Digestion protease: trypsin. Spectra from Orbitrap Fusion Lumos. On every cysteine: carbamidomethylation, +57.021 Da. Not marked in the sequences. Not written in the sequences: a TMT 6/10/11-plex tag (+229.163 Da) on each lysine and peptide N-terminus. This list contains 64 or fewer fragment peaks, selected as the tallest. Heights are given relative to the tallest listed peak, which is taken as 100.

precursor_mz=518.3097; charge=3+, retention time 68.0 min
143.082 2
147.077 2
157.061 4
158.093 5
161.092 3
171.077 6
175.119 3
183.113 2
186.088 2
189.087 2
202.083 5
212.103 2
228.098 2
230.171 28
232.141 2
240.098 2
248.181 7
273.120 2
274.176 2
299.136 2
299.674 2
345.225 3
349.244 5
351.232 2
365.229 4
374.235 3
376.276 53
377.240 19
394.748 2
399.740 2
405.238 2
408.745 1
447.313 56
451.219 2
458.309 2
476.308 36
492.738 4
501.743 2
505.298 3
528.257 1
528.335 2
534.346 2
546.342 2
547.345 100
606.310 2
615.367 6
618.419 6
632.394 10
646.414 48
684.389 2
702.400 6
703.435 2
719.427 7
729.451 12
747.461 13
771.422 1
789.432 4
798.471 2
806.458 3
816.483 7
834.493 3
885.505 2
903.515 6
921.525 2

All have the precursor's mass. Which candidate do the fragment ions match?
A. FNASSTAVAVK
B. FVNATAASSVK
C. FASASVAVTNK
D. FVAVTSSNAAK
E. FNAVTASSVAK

D, namely FVAVTSSNAAK. Ion matches (b and y): 2 for A, 3 for B, 2 for C, 12 for D and 3 for E.

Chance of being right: 0.99
Peak labels: 143.08 internal AA | 158.09 internal NA-CO | 161.09 internal TS-CO | 171.08 internal TS-H2O | 186.09 internal NA | 189.09 internal TS | 202.08 internal SN | 230.17 whole tag | 273.12 internal SNA | 349.24 a1 | 376.28 y1 | 377.24 b1 | 447.31 y2 | 476.31 b2 | 547.35 b3 | 615.37 y4-NH3 | 618.42 a4 | 632.39 y4 | 646.41 b4 | 702.40 y5-NH3 | 719.43 y5 | 729.45 b5-H2O | 747.46 b5 | 789.43 y6-NH3 | 806.46 y6 | 816.48 b6-H2O | 834.49 b6 | 903.52 b7-H2O | 921.53 b7